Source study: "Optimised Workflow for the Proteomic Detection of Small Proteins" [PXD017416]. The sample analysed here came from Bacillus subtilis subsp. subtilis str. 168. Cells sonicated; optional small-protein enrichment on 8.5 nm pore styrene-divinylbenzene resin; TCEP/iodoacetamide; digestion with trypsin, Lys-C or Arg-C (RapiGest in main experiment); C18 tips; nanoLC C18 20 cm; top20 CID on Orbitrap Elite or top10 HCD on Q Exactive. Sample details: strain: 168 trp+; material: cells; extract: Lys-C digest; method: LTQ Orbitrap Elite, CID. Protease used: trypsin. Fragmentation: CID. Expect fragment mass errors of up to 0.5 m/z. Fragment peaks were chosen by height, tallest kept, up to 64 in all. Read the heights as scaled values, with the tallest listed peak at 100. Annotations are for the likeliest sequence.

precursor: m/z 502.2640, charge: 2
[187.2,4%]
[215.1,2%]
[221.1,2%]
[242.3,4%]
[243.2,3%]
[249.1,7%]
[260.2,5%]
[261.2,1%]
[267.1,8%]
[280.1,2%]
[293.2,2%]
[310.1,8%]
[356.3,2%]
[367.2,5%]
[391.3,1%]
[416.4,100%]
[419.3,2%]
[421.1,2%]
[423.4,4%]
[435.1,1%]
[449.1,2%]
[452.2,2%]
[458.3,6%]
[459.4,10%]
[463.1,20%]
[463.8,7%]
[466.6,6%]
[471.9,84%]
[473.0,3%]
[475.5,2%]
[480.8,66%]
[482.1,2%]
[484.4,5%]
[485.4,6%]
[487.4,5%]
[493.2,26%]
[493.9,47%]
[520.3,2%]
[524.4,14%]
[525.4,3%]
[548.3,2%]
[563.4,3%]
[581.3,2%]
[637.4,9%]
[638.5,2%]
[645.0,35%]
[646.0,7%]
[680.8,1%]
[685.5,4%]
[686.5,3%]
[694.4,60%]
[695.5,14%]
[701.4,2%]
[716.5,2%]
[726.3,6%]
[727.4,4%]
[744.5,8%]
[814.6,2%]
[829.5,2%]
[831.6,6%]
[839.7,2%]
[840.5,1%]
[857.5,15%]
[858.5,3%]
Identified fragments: 260.2 y2; 423.4 y3; 524.4 y4; 637.4 y5; 694.4 y6; 831.6 y7; 416.4 y7^2; 310.1 b2; 367.2 b3; 581.3 b5; 744.5 b6; 857.5 b7; 242.3 y2-18; 563.4 b5-18; 726.3 b6-18; 829.5 a7; 493.2 prec-18^2; 525.4 y4 13C; 638.5 y5 13C; 695.5 y6 13C; 858.5 b7 13C
Assignment: [+43.0058]-EHGITYIK
Assignment confidence: fairly confident
Modified residues: carbamylation on the N-terminus | Chemical formula: C45H70N12O14 | Monoisotopic mass: 1002.5134 Da | Precursor mass error: +0.0 ppm | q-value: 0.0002 | Protein match: Surfactin synthase subunit 2 (srfAB, Q04747) | Species: Bacillus subtilis | Order not fixed by the main ion series: none